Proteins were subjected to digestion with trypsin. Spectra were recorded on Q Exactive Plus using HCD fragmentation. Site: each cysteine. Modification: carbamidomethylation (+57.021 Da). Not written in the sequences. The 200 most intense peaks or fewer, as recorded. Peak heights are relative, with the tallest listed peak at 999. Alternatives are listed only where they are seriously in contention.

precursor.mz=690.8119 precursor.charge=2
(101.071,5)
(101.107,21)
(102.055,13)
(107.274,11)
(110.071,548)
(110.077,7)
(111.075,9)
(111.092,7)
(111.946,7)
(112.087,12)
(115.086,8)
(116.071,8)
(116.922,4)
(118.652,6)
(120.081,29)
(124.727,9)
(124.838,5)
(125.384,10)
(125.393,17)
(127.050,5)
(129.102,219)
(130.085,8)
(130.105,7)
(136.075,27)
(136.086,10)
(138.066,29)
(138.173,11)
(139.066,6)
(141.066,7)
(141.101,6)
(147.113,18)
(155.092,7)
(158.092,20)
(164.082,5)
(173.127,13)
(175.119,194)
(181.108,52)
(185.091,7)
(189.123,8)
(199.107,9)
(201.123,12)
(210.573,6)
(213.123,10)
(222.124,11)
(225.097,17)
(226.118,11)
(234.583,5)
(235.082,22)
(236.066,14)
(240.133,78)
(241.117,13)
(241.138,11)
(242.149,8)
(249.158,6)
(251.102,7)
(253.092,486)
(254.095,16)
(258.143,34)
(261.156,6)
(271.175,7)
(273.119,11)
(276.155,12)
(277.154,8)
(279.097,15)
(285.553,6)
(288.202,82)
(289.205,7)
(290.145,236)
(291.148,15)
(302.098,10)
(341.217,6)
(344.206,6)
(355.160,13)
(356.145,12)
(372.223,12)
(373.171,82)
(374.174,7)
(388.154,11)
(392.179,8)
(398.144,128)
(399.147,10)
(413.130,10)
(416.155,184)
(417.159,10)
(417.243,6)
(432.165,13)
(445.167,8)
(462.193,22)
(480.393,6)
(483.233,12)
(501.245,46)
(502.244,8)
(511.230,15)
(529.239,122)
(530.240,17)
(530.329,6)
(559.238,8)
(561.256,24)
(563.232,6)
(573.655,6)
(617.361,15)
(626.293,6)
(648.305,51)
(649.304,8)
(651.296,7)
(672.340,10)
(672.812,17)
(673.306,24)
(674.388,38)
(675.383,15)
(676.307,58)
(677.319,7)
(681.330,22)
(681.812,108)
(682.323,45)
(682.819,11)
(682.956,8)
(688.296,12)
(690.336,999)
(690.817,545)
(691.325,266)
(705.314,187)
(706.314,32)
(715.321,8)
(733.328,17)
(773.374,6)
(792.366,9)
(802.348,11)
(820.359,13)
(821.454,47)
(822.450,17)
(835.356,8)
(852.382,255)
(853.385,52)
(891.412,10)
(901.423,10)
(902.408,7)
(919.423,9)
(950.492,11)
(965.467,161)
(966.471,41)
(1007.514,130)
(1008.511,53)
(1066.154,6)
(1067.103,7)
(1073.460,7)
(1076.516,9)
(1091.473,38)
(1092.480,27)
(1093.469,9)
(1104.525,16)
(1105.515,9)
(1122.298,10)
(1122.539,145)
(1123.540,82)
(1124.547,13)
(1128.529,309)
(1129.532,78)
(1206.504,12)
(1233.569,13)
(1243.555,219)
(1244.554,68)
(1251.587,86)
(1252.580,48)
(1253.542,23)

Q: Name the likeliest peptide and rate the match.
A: HDYLFGSVGDDR, 99%

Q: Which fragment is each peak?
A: 175.12 y(1), 290.15 y(2), 462.19 y(4), 561.26 y(5), 705.31 y(7), 852.38 y(8), 965.47 y(9), 483.23 y(9)++, 1128.53 y(10), 1243.56 y(11), 253.09 b(2), 416.16 b(3), 529.24 b(4), 676.31 b(5), 733.33 b(6), 820.36 b(7), 919.42 b(8), 1091.47 b(10), 1206.50 b(11), 158.09 y(1)-NH3, 273.12 y(2)-NH3, 445.17 y(4)-NH3, 835.36 y(8)-NH3, 235.08 b(2)-H2O, 398.14 b(3)-H2O, 511.23 b(4)-H2O, 715.32 b(6)-H2O, 802.35 b(7)-H2O, 901.42 b(8)-H2O, 1073.46 b(10)-H2O, 225.10 a(2), 501.25 a(4), 792.37 a(7), 249.16 internal-YL-CO, 251.10 internal-DY-CO, 277.15 internal-YL, 279.10 internal-DY, 392.18 internal-DYL, 110.07 imm. H, 112.09 imm. R-NH3, 120.08 imm. F, 136.08 imm. Y, 111.08 imm. H iso1, 254.10 b(2) iso1, 291.15 y(2) iso1, 399.15 b(3)-H2O iso1, 417.16 b(3) iso1, 502.24 a(4) iso1, 530.24 b(4) iso1, 706.31 y(7) iso1, 853.39 y(8) iso1, 966.47 y(9) iso1, 1092.48 b(10) iso1, 1129.53 y(10) iso1, 1244.55 y(11) iso1

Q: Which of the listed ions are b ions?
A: b2, b3, b4, b5, b6, b7, b8, b10 and b11.